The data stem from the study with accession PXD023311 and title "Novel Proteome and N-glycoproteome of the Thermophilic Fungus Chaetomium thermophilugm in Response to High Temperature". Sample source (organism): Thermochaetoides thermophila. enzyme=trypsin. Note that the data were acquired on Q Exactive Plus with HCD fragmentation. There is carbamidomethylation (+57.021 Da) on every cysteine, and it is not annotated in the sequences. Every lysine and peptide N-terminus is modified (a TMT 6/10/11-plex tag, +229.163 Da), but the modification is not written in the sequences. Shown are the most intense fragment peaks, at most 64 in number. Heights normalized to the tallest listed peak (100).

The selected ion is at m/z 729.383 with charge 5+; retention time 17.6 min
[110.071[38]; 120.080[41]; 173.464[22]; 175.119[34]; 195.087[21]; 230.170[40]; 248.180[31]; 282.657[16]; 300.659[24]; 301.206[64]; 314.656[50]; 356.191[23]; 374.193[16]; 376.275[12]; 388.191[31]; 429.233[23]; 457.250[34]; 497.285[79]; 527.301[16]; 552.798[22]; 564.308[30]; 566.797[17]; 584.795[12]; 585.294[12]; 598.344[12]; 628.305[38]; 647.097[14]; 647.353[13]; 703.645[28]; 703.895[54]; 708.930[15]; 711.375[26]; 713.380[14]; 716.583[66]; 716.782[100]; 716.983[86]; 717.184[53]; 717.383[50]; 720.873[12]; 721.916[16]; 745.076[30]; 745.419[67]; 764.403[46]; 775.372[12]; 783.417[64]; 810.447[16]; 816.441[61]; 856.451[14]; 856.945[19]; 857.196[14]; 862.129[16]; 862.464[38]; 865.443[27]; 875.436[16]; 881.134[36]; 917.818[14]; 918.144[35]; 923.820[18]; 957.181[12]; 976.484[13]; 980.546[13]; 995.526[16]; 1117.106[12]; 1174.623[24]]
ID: M[Oxidation]GGHFVQGHVDTTAEIIDKRPDGNAVTFR (0.99)
Modified residues: oxidation on M1
Formula: C153[13C]8H254N44[15N]2O48S
Monoisotopic mass: 3641.8778 Da
Matched intensity: 63%
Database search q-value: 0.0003
From protein: Riboflavin synthase (CTHT_0052740, G0SDR7)
Organism: Chaetomium thermophilum
Observed mass: 3641.879 Da
Peak identities:
110.071 immonium H
120.080 immonium F
175.119 y1
230.170 whole tag
314.656 b4²⁺
374.193 y7-NH3²⁺
388.191 b5²⁺
497.285 y11³⁺
564.308 b4-CH4SO
566.797 y10²⁺
628.305 b4
711.375 b5-CH4SO
716.583 precursor-CH4SO⁵⁺
716.782 precursor-CH4SO⁵⁺ iso1
716.983 precursor-CH4SO⁵⁺ iso2
717.184 precursor-CH4SO⁵⁺ iso3
745.076 y18³⁺
745.419 y11²⁺
764.403 y7
775.372 b5
783.417 y19³⁺
810.447 b6-CH4SO
816.441 y20³⁺
862.129 y21³⁺
862.464 y21³⁺ iso1
881.134 y22³⁺
923.820 y23³⁺
976.484 y9
980.546 y15²⁺
995.526 b8-CH4SO
1117.106 y18²⁺
1174.623 y19²⁺